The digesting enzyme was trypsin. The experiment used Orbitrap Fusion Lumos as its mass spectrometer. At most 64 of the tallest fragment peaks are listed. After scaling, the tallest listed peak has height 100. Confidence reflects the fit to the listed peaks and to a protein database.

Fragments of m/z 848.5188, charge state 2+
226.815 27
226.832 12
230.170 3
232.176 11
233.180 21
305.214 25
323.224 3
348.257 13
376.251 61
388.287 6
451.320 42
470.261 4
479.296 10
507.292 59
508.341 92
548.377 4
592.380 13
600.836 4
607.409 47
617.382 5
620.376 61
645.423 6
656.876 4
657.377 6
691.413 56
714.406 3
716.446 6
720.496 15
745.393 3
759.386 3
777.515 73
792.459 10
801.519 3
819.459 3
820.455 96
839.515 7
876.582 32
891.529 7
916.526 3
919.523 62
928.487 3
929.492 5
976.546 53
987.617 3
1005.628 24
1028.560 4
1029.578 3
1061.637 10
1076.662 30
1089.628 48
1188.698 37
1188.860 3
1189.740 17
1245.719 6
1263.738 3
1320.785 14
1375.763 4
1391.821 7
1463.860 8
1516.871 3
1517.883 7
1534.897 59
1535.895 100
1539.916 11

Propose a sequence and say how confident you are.
[+304.2071]-AMLAEVGLVGK[+304.2071]
Reliability: 99%
Could also be: none found

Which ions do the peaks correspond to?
{"305.214": "tag ion", "348.257": "a1", "376.251": "b1", "451.320": "y1", "479.296": "a2", "507.292": "b2", "508.341": "y2", "592.380": "a3", "607.409": "y3", "620.376": "b3", "691.413": "b4", "720.496": "y4", "777.515": "y5", "792.459": "a5", "820.455": "b5", "839.515": "p-H2O^2+", "876.582": "y6", "891.529": "a6", "919.523": "b6", "976.546": "b7", "987.617": "y7-H2O", "1005.628": "y7", "1061.637": "a8", "1076.662": "y8", "1089.628": "b8", "1188.698": "b9", "1189.740": "y9", "1245.719": "b10", "1320.785": "y10"}

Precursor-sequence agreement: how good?
Calculated m/z: 848.5198; error: -1.2 ppm.

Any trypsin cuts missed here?
No missed cleavages.